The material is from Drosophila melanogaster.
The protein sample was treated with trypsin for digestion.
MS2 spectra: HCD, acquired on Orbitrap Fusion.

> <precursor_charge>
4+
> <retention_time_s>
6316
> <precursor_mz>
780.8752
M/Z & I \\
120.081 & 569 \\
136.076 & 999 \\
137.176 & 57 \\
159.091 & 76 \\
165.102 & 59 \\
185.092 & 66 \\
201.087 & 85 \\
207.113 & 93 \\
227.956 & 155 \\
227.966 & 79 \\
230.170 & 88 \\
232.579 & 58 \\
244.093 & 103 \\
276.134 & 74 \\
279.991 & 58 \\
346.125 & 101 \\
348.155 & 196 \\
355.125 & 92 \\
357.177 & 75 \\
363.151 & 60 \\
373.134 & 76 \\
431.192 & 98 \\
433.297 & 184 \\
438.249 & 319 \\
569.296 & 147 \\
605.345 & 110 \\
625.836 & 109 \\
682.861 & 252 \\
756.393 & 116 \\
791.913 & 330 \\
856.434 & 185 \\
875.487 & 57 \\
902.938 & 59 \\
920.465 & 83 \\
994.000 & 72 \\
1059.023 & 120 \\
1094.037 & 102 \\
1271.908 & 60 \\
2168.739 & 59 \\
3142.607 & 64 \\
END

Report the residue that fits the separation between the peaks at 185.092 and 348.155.
The match is tyrosine (Y): gap 163.063, residue mass 163.063.

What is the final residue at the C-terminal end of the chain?
Lysine, symbol K.

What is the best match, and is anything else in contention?
[+42.0106]-AAYTEDQLAEFQEAFNLFDNRGDGK[+229.1629]
Probability: 0.99

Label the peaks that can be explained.
433.30,y2
605.35,y4
875.49,y6
438.25,y6++
569.30,y8++
625.84,y9++
682.86,y10++
756.39,y11++
791.91,y12++
856.43,y13++
920.47,y14++
994.00,y15++
1094.04,y17++
185.09,b2
348.16,b3
431.19,b4-H2O
201.09,AE internal
244.09,DQ internal
276.13,FQ internal
346.13,TED internal
355.13,EDQ-H2O internal
357.18,DQL internal
373.13,EDQ internal
120.08,imm. F
136.08,imm. Y
230.17,tag ion

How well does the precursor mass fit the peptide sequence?
Theory gives m/z 780.8742; the error is then +1.3 ppm.

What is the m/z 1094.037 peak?
That peak, m/z 1094.037, is y17++: the last 17 residues (AEFQEAFNLFDNRGDGK), charge 2+.

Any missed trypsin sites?
After R21; 1 in total.